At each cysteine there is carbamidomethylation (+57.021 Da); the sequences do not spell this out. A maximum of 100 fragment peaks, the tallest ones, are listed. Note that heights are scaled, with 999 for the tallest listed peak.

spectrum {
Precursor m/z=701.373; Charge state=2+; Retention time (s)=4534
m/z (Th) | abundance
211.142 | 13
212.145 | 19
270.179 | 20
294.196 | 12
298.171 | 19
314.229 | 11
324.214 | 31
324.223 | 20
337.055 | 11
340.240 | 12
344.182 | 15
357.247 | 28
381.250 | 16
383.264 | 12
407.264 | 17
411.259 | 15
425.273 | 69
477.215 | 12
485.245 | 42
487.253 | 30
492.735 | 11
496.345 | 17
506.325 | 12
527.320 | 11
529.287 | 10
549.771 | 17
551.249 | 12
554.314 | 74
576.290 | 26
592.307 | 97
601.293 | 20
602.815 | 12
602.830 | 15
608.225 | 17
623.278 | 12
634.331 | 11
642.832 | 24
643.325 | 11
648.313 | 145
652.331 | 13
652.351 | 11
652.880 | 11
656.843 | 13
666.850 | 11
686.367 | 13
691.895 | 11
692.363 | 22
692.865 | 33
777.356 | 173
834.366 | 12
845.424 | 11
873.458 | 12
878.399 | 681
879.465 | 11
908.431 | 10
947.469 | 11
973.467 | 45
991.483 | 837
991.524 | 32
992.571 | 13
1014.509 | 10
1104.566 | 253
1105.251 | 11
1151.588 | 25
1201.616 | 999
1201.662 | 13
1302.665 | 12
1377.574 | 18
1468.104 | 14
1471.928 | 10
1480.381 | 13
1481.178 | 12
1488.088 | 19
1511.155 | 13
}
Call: VTPILTEYFYR, confident, 99%
Formula: C68H100N14O18
Calculated monoisotopic mass: 1400.7340 Da
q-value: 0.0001
Protein match: Vitamin K-dependent protein C (c1r, A0A8C9YN25)
Precursor neutral mass: 1400.731 Da
Ions assigned: 211.14 -> int. PI, 270.18 -> a3, 298.17 -> b3, 344.18 -> int. LTE, 383.26 -> a4, 411.26 -> b4, 425.27 -> int. TPIL, 485.25 -> y3, 506.33 -> b5-H2O, 554.31 -> int. PILTE, 592.31 -> y9-H2O^2+, 642.83 -> y10-H2O^2+, 643.33 -> y10-NH3^2+, 648.31 -> y4, 692.36 -> precursor-H2O^2+, 692.87 -> precursor-NH3^2+, 777.36 -> y5, 878.40 -> y6, 973.47 -> y7-H2O, 991.48 -> y7, 1104.57 -> y8, 1201.62 -> y9, 1302.67 -> y10

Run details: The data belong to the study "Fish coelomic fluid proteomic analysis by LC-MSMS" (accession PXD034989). The protein sample was treated with trypsin for digestion. The experiment used timsTOF Pro as its mass spectrometer.